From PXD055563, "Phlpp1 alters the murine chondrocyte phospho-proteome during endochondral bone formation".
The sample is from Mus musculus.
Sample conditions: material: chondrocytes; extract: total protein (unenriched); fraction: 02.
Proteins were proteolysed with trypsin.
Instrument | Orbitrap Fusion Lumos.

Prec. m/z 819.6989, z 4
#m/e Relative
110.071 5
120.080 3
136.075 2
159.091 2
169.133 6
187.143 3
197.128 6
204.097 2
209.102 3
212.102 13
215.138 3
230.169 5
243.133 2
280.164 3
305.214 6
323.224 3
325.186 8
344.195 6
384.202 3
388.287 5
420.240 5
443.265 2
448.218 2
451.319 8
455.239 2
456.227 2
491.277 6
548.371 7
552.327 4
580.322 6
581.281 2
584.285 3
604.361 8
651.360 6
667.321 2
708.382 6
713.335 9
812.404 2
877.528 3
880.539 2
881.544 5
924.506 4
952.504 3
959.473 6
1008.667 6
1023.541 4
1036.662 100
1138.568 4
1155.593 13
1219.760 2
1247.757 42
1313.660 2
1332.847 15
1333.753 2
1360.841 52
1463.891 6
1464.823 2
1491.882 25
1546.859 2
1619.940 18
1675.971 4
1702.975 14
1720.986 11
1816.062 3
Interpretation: [TMTpro]-DAIK[TMTpro]PNLMQTLEGTPVFVHAGPFAN
Conf.: 99%
Lower-ranked matches: none close
Modified residues: a TMTpro tag on the N-terminus and a TMTpro tag on K4
Chemical formula: C137[13C]14H237N33[15N]4O41S
Calculated monoisotopic mass: 3274.7669 Da
Matched intensity: 84%
Backbone bonds with an ion: 16 of 24
Measured neutral mass: 3274.766 Da
Termini: one end was not made by the enzyme
Order not shown by the fragments: P5-N6, L11-E12, G13-T14, P15-V16, H19-G21, P22-F23, A24-N25
What each peak is:
| m/z | ion |
|---|---|
| 204.097 | y2 |
| 448.218 | y4 |
| 713.335 | y7 |
| 812.404 | y8 |
| 959.473 | y9 |
| 1155.593 | y11 |
| 1313.660 | y13 |
| 420.240 | b1 |
| 491.277 | b2 |
| 604.361 | b3 |
| 1036.662 | b4 |
| 1247.757 | b6 |
| 1360.841 | b7 |
| 1491.882 | b8 |
| 1619.940 | b9 |
| 1720.986 | b10 |
| 1138.568 | y11-NH3 |
| 1702.975 | b10-H2O |
| 1816.062 | b11-H2O |
| 1008.667 | a4 |
| 1219.760 | a6 |
| 1332.847 | a7 |
| 1463.891 | a8 |
| 169.133 | internal PV-CO |
| 187.143 | internal TL-CO |
| 197.128 | internal PV |
| 209.102 | internal HA |
| 212.102 | internal PN |
| 215.138 | internal TL |
| 243.133 | internal LE |
| 325.186 | internal PNL |
| 344.195 | internal PVF |
| 384.202 | internal FVH |
| 443.265 | internal PVFV |
| 455.239 | internal FVHA |
| 456.227 | internal PNLM |
| 580.322 | internal PVFVH |
| 584.285 | internal PNLMQ |
| 651.360 | internal PVFVHA |
| 110.071 | immonium H |
| 120.080 | immonium F |
| 305.214 | whole tag |